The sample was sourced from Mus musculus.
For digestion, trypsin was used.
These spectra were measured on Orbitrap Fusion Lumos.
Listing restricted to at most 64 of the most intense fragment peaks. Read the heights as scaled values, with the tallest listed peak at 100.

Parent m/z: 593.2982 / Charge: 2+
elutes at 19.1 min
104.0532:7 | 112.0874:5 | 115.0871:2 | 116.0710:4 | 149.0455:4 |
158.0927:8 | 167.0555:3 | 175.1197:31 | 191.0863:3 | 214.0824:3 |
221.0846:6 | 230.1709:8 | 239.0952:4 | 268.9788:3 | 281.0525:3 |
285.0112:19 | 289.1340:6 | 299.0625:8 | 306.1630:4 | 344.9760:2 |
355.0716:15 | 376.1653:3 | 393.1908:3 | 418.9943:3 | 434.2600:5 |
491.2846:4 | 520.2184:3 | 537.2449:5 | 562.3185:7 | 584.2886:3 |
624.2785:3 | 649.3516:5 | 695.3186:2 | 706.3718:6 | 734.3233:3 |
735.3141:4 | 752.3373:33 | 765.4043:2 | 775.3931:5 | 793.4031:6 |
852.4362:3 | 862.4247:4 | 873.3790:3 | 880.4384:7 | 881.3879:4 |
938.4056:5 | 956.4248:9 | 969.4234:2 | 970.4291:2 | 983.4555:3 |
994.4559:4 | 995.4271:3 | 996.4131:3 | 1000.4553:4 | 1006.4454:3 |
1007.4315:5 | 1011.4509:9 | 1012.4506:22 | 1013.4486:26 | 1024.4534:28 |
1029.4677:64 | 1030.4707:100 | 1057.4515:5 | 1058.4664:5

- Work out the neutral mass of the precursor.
  1184.582 Da, i.e. (m/z − 1.00728) × 2.

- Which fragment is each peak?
  * 175.1197 = y1 +R
* 306.1630 = y2 +M
* 393.1908 = y3 +S
* 537.2449 = y5 +GS
* 624.2785 = y6 +S
* 695.3186 = y7 +A
* 752.3373 = y8 +G
* 434.2600 = b1 +[TMTpro]-E
* 491.2846 = b2 +G
* 562.3185 = b3 +A
* 649.3516 = b4 +S
* 706.3718 = b5 +G
* 793.4031 = b6 +S
* 880.4384 = b7 +S
* 158.0927 = y1-NH3
* 289.1340 = y2-NH3
* 376.1653 = y3-NH3
* 520.2184 = y5-NH3
* 734.3233 = y8-H2O
* 735.3141 = y8-NH3
* 775.3931 = b6-H2O
* 862.4247 = b7-H2O
* 765.4043 = a6
* 852.4362 = a7
* 584.2886 = p-H2O++
* 104.0532 = immonium M
* 112.0874 = immonium R-NH3

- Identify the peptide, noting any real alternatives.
  [TMTpro]-EGASGSSMR
Est. probability: 99%

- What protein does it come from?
  Tetratricopeptide repeat protein 39B (Ttc39b, Q8BYY4), residues 276 to 284.

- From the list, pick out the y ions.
  y1, y2, y3, y5, y6, y7 and y8.

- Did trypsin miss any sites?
  Zero missed sites.